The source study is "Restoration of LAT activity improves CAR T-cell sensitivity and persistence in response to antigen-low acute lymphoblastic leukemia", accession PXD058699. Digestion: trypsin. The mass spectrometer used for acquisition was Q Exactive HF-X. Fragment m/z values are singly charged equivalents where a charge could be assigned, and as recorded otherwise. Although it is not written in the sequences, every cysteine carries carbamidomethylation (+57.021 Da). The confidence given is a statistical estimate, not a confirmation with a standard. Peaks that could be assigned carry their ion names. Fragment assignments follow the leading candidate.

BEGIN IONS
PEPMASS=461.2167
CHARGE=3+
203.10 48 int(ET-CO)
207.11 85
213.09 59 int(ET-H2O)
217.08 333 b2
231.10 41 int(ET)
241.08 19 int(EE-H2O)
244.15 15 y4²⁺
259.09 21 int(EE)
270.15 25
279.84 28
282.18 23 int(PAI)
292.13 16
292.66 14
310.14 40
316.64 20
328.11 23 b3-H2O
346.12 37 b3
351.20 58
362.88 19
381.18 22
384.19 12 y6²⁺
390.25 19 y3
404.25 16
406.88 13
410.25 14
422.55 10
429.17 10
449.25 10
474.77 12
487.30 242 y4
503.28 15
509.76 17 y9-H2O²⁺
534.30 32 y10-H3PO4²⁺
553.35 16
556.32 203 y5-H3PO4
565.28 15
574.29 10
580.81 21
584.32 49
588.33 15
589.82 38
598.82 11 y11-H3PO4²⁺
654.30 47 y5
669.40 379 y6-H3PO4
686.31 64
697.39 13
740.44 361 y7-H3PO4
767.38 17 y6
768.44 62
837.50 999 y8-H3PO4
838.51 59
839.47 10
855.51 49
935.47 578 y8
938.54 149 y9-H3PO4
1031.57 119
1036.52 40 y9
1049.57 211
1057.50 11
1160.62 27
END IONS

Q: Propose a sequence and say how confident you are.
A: SEETPAIS(ph)PSKR
Assignment confidence: secure, 99%

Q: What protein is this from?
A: Isoform 2 of Deoxyuridine 5'-triphosphate nucleotidohydrolase, mitochondrial (DUT, P33316-2), residues 4 to 15.